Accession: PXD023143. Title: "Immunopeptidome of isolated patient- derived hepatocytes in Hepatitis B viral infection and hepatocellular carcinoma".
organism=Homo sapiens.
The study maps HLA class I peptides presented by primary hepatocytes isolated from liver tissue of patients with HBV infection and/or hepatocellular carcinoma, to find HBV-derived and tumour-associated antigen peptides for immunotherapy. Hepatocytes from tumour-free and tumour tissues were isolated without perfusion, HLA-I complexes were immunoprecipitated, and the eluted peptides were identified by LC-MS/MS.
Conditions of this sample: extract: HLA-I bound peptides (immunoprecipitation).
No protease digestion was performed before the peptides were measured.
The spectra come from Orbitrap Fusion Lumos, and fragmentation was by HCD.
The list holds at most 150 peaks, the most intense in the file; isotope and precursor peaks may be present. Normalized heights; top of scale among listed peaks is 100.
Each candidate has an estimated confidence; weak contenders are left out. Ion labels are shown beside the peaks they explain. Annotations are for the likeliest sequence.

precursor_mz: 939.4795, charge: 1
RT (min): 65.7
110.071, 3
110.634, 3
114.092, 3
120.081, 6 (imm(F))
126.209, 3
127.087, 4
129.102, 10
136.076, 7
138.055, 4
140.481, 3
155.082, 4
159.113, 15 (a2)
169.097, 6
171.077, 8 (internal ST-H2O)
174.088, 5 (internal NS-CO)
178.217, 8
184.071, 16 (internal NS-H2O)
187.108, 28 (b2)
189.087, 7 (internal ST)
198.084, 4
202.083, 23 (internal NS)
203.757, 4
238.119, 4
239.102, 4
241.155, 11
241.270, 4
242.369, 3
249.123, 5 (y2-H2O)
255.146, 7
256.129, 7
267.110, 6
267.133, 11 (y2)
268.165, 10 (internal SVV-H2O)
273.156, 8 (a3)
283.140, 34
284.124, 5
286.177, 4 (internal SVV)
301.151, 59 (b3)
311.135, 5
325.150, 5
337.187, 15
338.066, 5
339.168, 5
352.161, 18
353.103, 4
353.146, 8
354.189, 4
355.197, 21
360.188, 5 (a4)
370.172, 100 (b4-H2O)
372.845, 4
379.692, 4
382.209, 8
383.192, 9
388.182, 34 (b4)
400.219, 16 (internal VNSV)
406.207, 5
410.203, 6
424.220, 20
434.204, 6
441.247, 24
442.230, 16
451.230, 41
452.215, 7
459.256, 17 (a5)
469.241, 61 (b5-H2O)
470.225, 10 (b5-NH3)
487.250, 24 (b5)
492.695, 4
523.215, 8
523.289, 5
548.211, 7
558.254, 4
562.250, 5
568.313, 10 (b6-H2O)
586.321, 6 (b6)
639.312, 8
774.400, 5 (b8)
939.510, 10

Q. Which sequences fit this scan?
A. SVNSVVSTF
Conf.: 99%

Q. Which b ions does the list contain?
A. b2, b3, b4, b5, b6 and b8.

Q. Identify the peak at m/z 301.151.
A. mz=301.151; ion=b3; description=the first 3 residues (SVN), charge 1+

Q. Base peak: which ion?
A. m/z 370.172 corresponds to b4-H2O, i.e. the first 4 residues (SVNS), charge 1+ after loss of water.